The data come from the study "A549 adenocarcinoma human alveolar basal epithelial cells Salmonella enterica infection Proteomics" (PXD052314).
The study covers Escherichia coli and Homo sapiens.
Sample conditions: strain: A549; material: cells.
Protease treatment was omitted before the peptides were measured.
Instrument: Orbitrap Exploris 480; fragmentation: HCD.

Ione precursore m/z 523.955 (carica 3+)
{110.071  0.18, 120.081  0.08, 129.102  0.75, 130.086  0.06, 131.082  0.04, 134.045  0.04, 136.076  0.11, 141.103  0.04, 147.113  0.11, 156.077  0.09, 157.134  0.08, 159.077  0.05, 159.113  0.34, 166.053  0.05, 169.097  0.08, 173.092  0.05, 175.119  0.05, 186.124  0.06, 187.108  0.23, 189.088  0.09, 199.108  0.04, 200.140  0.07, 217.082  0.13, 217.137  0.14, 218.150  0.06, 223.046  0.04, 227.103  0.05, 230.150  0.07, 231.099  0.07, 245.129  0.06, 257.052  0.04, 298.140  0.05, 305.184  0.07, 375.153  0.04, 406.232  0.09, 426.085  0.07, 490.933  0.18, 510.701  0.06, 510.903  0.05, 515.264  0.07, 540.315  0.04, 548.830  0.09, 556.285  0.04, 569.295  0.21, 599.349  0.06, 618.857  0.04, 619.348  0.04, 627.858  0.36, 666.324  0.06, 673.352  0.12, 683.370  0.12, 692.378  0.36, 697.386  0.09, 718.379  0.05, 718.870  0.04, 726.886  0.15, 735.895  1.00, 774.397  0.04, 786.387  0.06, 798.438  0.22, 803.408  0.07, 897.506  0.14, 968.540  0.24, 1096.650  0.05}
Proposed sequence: VSEGTKAVTKYTSAK
Posterior probability: 99%
Modifications: none | Formula: C68H116N18O24 | Cleavages seen: 14 of 14 | Precursor neutral mass: 1568.843 Da | Stretches of unproven order: none
Peak identities: y1-H2O at 129.10; y1-NH3 at 130.09; int GT-CO at 131.08; imm(Y) at 136.08; y1 at 147.11; int GT at 159.08; a2 at 159.11; b2-H2O at 169.10; b2 at 187.11; int TS at 189.09; y2-H2O at 200.14; int SE at 217.08; y2 at 218.15; int TK at 230.15; b3-H2O at 298.14; y3 at 305.18; int SEGT at 375.15; y4 at 406.23; y14^3 at 490.93; y10-NH3^2 at 540.32; y10^2 at 548.83; y5 at 569.30; y11^2 at 599.35; y12-H2O^2 at 618.86; y12-NH3^2 at 619.35; y12^2 at 627.86; b7 at 673.35; y13-H2O^2 at 683.37; y13^2 at 692.38; y6 at 697.39; y14-H2O^2 at 726.89; y14^2 at 735.90; y7 at 798.44; y8 at 897.51; y9 at 968.54; y10 at 1096.65